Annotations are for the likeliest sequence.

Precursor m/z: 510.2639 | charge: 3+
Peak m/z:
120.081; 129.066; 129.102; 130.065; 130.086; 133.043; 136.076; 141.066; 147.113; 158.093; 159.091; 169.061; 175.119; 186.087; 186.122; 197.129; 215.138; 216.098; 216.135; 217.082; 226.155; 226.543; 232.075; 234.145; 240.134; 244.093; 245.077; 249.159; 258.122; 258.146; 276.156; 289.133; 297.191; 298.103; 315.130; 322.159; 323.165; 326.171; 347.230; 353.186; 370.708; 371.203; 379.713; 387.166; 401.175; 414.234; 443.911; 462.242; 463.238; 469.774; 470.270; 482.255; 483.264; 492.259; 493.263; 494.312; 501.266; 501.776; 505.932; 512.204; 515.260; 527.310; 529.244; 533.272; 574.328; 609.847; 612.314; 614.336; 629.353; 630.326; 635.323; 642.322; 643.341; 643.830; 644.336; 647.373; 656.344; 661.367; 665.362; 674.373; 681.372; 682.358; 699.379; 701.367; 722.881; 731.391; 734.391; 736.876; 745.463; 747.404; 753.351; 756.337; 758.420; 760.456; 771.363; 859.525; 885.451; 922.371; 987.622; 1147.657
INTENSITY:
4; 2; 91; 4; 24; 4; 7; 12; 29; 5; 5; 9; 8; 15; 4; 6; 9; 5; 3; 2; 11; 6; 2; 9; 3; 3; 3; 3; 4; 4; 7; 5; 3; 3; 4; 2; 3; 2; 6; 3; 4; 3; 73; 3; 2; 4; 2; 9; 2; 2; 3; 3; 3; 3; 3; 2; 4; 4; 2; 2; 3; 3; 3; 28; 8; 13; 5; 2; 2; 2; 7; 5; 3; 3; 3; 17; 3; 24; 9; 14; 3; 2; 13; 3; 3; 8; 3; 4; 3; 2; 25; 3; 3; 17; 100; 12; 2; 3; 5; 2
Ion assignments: 771.363 -> b6 | 129.102 -> y1-H2O | 379.713 -> y6²⁺ | 147.113 -> y1 | 533.272 -> y4 | 753.351 -> b6-H2O | 130.086 -> y1-NH3 | 661.367 -> y5 | 226.155 -> int PK | 215.138 -> a2 | 276.156 -> y2 | 159.091 -> immonium W | 612.314 -> int PKAWE | 258.146 -> y2-H2O | 258.122 -> int AW | 370.708 -> y6-H2O²⁺ | 297.191 -> int PKA | 758.420 -> y6 | 644.336 -> y5-NH3 | 371.203 -> y6-NH3²⁺ | 643.830 -> y10²⁺ | 245.077 -> int ED | 353.186 -> b3-H2O | 387.166 -> int AWE | 515.260 -> y4-H2O | 401.175 -> int RED | 217.082 -> int ED-CO
Sequence: ELQREDPKAWEK
Confidence: 99%
Also possible: nothing close
Chemical formula: C67H105N19O22; Calculated monoisotopic mass: 1527.7682 Da; Intensity explained: 56%; Cleavages seen: 6 of 11; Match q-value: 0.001; Source protein: DNA-directed RNA polymerase subunit beta' (rpoC, H9UF08); Precursor neutral mass: 1527.770 Da; Residues whose order the peaks leave open: E1-L2, Q3-D6, A9-W10

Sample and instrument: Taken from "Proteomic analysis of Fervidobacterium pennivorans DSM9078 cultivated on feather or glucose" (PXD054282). Sample: Fervidobacterium pennivorans DSM 9078. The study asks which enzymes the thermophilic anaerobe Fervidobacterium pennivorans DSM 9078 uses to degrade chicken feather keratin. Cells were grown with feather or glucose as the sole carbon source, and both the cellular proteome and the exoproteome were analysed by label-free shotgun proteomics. Sample conditions: strain: DSM 9078; genome: CP003260. The peptides result from digestion with trypsin. Mass spectrometer used: Orbitrap Exploris 480.